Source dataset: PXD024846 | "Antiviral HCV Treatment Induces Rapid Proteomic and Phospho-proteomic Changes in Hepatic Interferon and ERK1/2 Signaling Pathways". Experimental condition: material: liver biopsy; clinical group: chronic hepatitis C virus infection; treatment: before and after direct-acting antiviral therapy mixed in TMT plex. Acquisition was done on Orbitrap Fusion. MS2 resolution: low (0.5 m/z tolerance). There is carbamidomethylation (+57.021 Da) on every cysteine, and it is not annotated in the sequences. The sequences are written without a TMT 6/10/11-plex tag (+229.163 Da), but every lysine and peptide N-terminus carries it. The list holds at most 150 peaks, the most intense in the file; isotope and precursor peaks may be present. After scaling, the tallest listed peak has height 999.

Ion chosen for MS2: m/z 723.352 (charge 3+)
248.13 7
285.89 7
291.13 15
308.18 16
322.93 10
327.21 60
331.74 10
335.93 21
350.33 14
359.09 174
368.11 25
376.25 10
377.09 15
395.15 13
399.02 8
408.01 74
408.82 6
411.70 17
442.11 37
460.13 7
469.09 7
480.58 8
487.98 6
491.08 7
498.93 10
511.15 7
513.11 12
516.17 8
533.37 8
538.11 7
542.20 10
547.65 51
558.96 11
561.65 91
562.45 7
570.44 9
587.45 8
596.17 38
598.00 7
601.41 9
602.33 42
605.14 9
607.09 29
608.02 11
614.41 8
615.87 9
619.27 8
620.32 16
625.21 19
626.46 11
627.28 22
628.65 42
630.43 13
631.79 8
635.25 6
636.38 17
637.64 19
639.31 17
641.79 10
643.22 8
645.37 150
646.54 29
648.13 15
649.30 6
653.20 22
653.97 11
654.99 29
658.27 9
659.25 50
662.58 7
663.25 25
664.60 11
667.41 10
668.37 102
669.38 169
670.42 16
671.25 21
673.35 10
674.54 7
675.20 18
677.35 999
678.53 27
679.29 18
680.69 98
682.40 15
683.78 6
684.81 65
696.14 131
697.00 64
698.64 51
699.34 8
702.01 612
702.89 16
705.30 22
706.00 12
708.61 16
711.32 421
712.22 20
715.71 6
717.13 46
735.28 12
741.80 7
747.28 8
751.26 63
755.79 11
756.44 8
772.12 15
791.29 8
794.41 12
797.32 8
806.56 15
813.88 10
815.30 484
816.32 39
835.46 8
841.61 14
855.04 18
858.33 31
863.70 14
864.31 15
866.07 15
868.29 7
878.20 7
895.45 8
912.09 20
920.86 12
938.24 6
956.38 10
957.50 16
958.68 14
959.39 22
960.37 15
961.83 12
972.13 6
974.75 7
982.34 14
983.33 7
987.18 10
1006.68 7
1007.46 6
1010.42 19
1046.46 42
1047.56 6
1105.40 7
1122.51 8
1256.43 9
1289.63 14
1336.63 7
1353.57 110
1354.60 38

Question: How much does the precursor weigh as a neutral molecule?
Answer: With 1.00728 as the proton mass, (m/z − 1.00728) × 3 = 2167.034 Da.

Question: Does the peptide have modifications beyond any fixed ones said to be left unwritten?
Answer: Yes. To be listed: oxidation on M2, phosphorylation on S3 and oxidation on M10.

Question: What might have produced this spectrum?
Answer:
1) RM[Oxidation]S[Phospho]DPPLSTM[Oxidation]PTAPGLR [confident, 99%]

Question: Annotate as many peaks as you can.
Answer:
  442.11 y4
  711.32 y7
  858.33 y8
  959.39 y9
  1046.46 y10
  628.65 y12 2+
  1353.57 y13
  677.35 y13 2+
  815.30 b4
  561.65 b7 2+
  327.21 y3-H2O
  668.37 y13-H2O 2+
  602.33 b3-H3PO4
  359.09 b4-H3PO4 2+
  607.09 b9-H3PO4 2+
  680.69 b10-H3PO4 2+
  712.22 y7 isotope
  816.32 b4 isotope
  960.37 y9 isotope
  1047.56 y10 isotope
  1354.60 y13 isotope

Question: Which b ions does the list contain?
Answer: b4 and b7.

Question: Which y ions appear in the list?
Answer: y4, y7, y8, y9, y10, y12 and y13.

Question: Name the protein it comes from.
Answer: SH3 domain-binding protein 2 (SH3BP2, P78314), residues 276 to 292.